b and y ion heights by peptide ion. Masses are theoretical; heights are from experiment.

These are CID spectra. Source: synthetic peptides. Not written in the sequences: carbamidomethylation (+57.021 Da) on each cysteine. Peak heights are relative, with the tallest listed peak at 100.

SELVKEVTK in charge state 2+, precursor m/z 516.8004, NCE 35
147.113 <2> y1,
217.082 <42> b2,
248.160 <8> y2,
302.687 <3> y5++,
330.166 <41> b3,
343.690 <1> b6++,
347.229 <11> y3,
352.221 <2> y6++,
393.224 <1> b7++,
408.763 <100> y7++,
429.234 <12> b4,
443.748 <1> b8++,
473.284 <10> y8++,
476.271 <20> y4,
557.329 <4> b5,
604.366 <71> y5,
686.372 <14> b6,
703.435 <67> y6,
785.440 <13> b7,
816.519 <56> y7,
886.488 <18> b8,
945.562 <1> y8

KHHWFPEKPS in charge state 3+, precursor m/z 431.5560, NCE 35
166.102 <1> y3++,
202.114 <1> b3++,
203.103 <7> y2,
266.161 <2> b2,
279.150 <25> y5++,
295.153 <3> b4++,
331.198 <2> y3,
352.684 <9> y6++,
368.688 <100> b5++,
403.220 <14> b3,
417.214 <13> b6++,
445.724 <3> y7++,
460.240 <3> y4,
481.735 <1> b7++,
514.253 <12> y8++,
545.783 <4> b8++,
557.293 <91> y5,
582.783 <28> y9++,
589.299 <6> b4,
594.309 <3> b9++,
704.361 <6> y6,
736.368 <5> b5,
833.421 <1> b6,
890.441 <2> y7,
962.463 <2> b7,
1027.500 <1> y8

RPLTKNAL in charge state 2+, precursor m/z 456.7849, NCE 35
132.102 <1> y1,
203.139 <11> y2,
223.142 <1> y4++,
254.161 <17> b2,
298.698 <9> b5++,
317.182 <8> y3,
330.208 <1> y6++,
355.719 <28> b6++,
367.245 <23> b3,
378.734 <6> y7++,
391.238 <100> b7++,
445.277 <8> y4,
468.293 <27> b4,
546.325 <6> y5,
596.388 <92> b5,
659.409 <4> y6,
710.431 <21> b6,
756.461 <15> y7,
781.468 <2> b7

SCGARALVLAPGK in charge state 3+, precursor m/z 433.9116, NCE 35
147.113 <1> y1,
151.097 <1> y3++,
204.134 <1> y2,
243.158 <2> y5++,
248.070 <14> b2,
292.692 <6> y6++,
301.187 <10> y3,
302.137 <2> b6++,
305.091 <2> b3,
349.234 <1> y7++,
358.679 <21> b7++,
372.224 <13> y4,
376.129 <1> b4,
384.753 <4> y8++,
408.213 <24> b8++,
462.803 <3> y9++,
464.755 <9> b9++,
485.308 <26> y5,
498.322 <5> y10++,
500.274 <4> b10++,
526.832 <100> y11++,
532.230 <2> b5,
548.800 <1> b11++,
577.311 <1> b12++,
584.377 <21> y6,
603.267 <3> b6,
606.848 <6> y12++,
697.461 <1> y7,
716.351 <8> b7,
768.498 <1> y8,
815.419 <6> b8,
928.503 <1> b9,
999.540 <1> b10

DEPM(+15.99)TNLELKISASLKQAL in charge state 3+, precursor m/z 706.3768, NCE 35
203.139 <1> y2,
230.150 <1> y4++,
245.077 <5> b2,
330.208 <1> y6++,
331.198 <2> y3,
342.130 <2> b3,
365.727 <1> y7++,
409.243 <1> y8++,
459.293 <6> y4,
465.785 <2> y9++,
489.165 <3> b4,
529.832 <3> y10++,
572.377 <7> y5,
586.374 <7> y11++,
590.213 <3> b5,
594.284 <3> b10++,
650.826 <12> b11++,
650.895 <12> y12++,
659.409 <15> y6,
694.342 <30> b12++,
704.256 <1> b6,
729.861 <4> b13++,
730.446 <9> y7,
764.459 <4> y14++,
773.377 <5> b14++,
814.983 <7> y15++,
817.340 <16> b7,
817.478 <16> y8,
829.919 <8> b15++,
888.500 <10> y16++,
893.966 <5> b16++,
930.562 <5> y9,
937.027 <100> y17++,
946.382 <3> b8,
957.996 <12> b17++,
993.514 <36> b18++,
1001.548 <3> y18++,
1058.657 <1> y10,
1059.466 <3> b9,
1171.741 <1> y11,
1187.561 <2> b10,
1300.645 <1> b11,
1300.783 <1> y12,
1387.677 <1> b12,
1658.831 <1> b15,
1786.926 <1> b16

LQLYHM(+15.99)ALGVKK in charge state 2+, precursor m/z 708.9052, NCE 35
242.150 <42> b2,
275.208 <25> y2,
308.213 <3> y6++,
355.234 <36> b3,
374.276 <6> y3,
431.298 <28> y4,
437.218 <1> b7++,
450.260 <16> y8++,
518.297 <13> b4,
522.271 <7> b9++,
531.792 <15> y9++,
544.382 <15> y5,
571.805 <9> b10++,
588.334 <100> y10++,
615.419 <36> y6,
635.852 <29> b11++,
652.363 <30> y11++,
655.356 <51> b5,
762.454 <40> y7,
802.392 <20> b6,
873.429 <17> b7,
899.513 <72> y8,
986.513 <31> b8,
1043.534 <20> b9,
1062.576 <47> y9,
1142.603 <96> b10,
1175.661 <48> y10,
1270.698 <30> b11

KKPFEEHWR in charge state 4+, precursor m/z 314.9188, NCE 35
118.755 <1> b3+++,
129.102 <6> b2++,
166.757 <1> y3+++,
167.778 <1> b4+++,
175.119 <12> y1,
181.103 <4> y2++,
210.792 <2> b5+++,
249.632 <18> y3++,
251.163 <1> b4++,
252.786 <1> y5+++,
257.197 <1> b2,
299.492 <12> b7+++,
301.808 <5> y6+++,
314.154 <1> y4++,
334.159 <33> y7+++,
354.250 <1> b3,
361.198 <100> y2,
376.858 <50> y8+++,
378.675 <8> y5++,
380.205 <1> b6++,
452.209 <12> y6++,
498.257 <3> y3,
500.735 <28> y7++,
564.783 <1> y8++,
627.300 <1> y4,
630.361 <1> b5,
756.342 <1> y5,
903.411 <1> y6

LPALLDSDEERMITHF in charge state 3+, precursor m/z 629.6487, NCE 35
211.144 <3> b2,
282.181 <11> b3,
303.145 <3> y2,
395.265 <8> b4,
402.713 <1> y6++,
404.193 <3> y3,
467.234 <9> y7++,
508.349 <4> b5,
517.277 <1> y4,
531.755 <13> y8++,
589.269 <1> y9++,
620.314 <1> b11++,
623.376 <1> b6,
632.785 <2> y10++,
648.317 <1> y5,
685.835 <4> b12++,
690.298 <39> y11++,
710.408 <1> b7,
742.377 <4> b13++,
746.840 <70> y12++,
792.901 <2> b14++,
803.383 <46> y13++,
804.419 <18> y6,
825.435 <4> b8,
838.901 <100> y14++,
861.430 <8> b15++,
887.427 <30> y15++,
933.461 <1> y7,
954.478 <2> b9,
1062.504 <1> y8,
1083.520 <1> b10,
1177.531 <1> y9,
1239.622 <1> b11,
1264.563 <1> y10,
1370.662 <1> b12,
1379.590 <1> y11,
1483.746 <1> b13,
1584.794 <1> b14

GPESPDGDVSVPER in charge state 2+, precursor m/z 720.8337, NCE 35
284.124 <5> b3,
304.162 <1> y2,
371.156 <13> b4,
401.209 <100> y7++,
401.214 <100> y3,
468.209 <1> b5,
487.233 <1> y9++,
500.283 <10> y4,
535.759 <8> y10++,
579.275 <10> y11++,
583.236 <9> b6,
587.315 <22> y5,
640.257 <1> b7,
643.797 <1> y12++,
686.383 <15> y6,
692.323 <4> y13++,
755.284 <6> b8,
801.410 <3> y7,
854.353 <9> b9,
858.432 <15> y8,
941.385 <5> b10,
973.458 <7> y9,
1040.453 <56> b11,
1070.511 <84> y10,
1137.506 <1> b12,
1157.543 <21> y11,
1266.548 <2> b13,
1286.586 <3> y12

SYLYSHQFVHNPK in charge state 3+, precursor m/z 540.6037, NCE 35
244.166 <1> y2,
248.137 <1> y4++,
251.103 <8> b2,
297.672 <1> y5++,
358.208 <1> y3,
364.187 <3> b3,
371.206 <1> y6++,
376.174 <1> b6++,
435.235 <1> y7++,
440.203 <1> b7++,
495.267 <2> y4,
503.764 <2> y8++,
513.738 <1> b8++,
527.250 <1> b4,
547.281 <2> y9++,
563.272 <1> b9++,
594.336 <1> y5,
614.282 <1> b5,
628.812 <18> y10++,
631.801 <1> b10++,
685.354 <100> y11++,
688.823 <1> b11++,
737.349 <1> b12++,
741.404 <1> y6,
751.341 <1> b6,
766.886 <2> y12++,
869.463 <1> y7,
879.400 <1> b7,
1006.522 <1> y8,
1026.468 <1> b8,
1093.554 <1> y9,
1125.536 <1> b9,
1262.595 <1> b10

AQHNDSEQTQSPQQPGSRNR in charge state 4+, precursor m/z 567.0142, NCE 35
175.119 <1> y1,
197.110 <1> y5+++,
200.103 <2> b2,
226.106 <1> b4++,
229.461 <1> y6+++,
266.651 <1> y4++,
272.147 <1> y7+++,
283.620 <1> b5++,
289.162 <1> y2,
295.162 <2> y5++,
314.834 <1> y8+++,
327.136 <1> b6++,
337.162 <2> b3,
343.688 <4> y6++,
347.185 <12> y9+++,
376.195 <4> y10+++,
391.657 <9> b7++,
407.718 <3> y7++,
418.881 <5> y11+++,
445.263 <1> y3,
451.205 <1> b4,
452.564 <15> y12+++,
455.686 <23> b8++,
471.747 <4> y8++,
495.250 <20> y13+++,
506.210 <20> b9++,
520.273 <100> y9++,
532.295 <2> y4,
538.264 <3> y14+++,
563.789 <1> y10++,
566.232 <1> b5,
589.316 <1> y5,
605.617 <4> y16+++,
613.755 <23> b11++,
627.819 <30> y11++,
643.632 <1> y17+++,
653.264 <4> b6,
662.282 <1> b12++,
678.342 <54> y12++,
686.369 <2> y6,
726.311 <1> b13++,
742.372 <20> y13++,
782.306 <15> b7,
790.340 <1> b14++,
806.893 <1> y14++,
814.428 <1> y7,
838.867 <1> b15++,
850.409 <1> y15++,
867.377 <1> b16++,
910.365 <7> b8,
988.944 <1> b18++,
1011.413 <3> b9,
1139.471 <1> b10,
1226.503 <1> b11

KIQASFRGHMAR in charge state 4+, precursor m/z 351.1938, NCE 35
123.582 <1> y2++,
172.090 <1> y4+++,
175.119 <6> y1,
185.626 <1> b3++,
189.102 <13> y3++,
191.097 <1> y5+++,
221.145 <1> b4++,
242.186 <12> b2,
243.131 <2> y6+++,
246.156 <21> y2,
257.631 <1> y4++,
264.661 <1> b5++,
277.833 <1> b7+++,
286.142 <2> y5++,
321.164 <4> y8+++,
338.195 <9> b6++,
342.526 <67> b9+++,
344.843 <2> y9+++,
364.193 <4> y6++,
370.245 <7> b3,
377.197 <28> y3,
386.206 <2> b10+++,
387.530 <16> y10+++,
416.245 <3> b7++,
425.224 <100> y11+++,
437.727 <26> y7++,
441.282 <18> b4,
444.756 <2> b8++,
481.243 <20> y8++,
513.286 <14> b9++,
514.255 <11> y4,
516.761 <65> y9++,
528.314 <1> b5,
571.277 <1> y5,
580.791 <16> y10++,
614.324 <1> b11++,
637.333 <1> y11++,
675.382 <1> b6